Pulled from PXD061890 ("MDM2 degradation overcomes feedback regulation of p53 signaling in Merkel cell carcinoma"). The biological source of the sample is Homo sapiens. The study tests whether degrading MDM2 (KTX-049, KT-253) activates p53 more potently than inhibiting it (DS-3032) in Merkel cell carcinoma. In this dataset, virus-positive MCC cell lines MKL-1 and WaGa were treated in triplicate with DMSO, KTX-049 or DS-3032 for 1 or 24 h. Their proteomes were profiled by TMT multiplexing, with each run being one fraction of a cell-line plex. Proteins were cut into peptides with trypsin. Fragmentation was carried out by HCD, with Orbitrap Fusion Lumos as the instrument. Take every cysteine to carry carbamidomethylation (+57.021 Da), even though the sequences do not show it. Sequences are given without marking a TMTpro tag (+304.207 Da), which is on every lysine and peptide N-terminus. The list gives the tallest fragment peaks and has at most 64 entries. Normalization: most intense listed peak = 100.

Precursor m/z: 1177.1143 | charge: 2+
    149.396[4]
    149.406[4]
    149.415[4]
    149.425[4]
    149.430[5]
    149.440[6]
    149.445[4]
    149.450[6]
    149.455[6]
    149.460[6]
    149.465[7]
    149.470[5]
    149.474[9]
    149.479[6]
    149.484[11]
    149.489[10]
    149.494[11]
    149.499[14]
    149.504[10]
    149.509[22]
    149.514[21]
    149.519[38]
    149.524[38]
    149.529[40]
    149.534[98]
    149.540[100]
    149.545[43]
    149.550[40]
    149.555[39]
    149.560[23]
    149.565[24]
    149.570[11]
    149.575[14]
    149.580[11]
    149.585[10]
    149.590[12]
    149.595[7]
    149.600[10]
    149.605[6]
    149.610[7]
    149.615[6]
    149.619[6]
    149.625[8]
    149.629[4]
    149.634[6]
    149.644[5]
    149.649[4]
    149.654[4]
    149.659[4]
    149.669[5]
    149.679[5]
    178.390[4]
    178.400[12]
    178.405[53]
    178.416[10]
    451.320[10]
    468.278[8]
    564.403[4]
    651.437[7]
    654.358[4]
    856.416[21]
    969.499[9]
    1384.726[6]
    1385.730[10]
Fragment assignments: {"451.320": "y1", "564.403": "y2", "651.437": "y3", "1384.726": "y9", "468.278": "b1", "654.358": "b2", "856.416": "b4", "969.499": "b5", "1385.730": "y9 M+1"}
Possible identities:
1. YWSDIPTDQYESLK, 0.90
Monoisotopic mass: 2352.2135 Da | Error: +0.2 ppm | Intensity explained: 8% | Bond coverage: 7 of 13 | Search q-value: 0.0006 | From protein: Importin-13 (IPO13, O94829) | Protein positions: 89-102 | Organism: Homo sapiens | Precursor neutral mass: 2352.214 Da | Order not fixed by the main ion series: S3-D4, P6-E11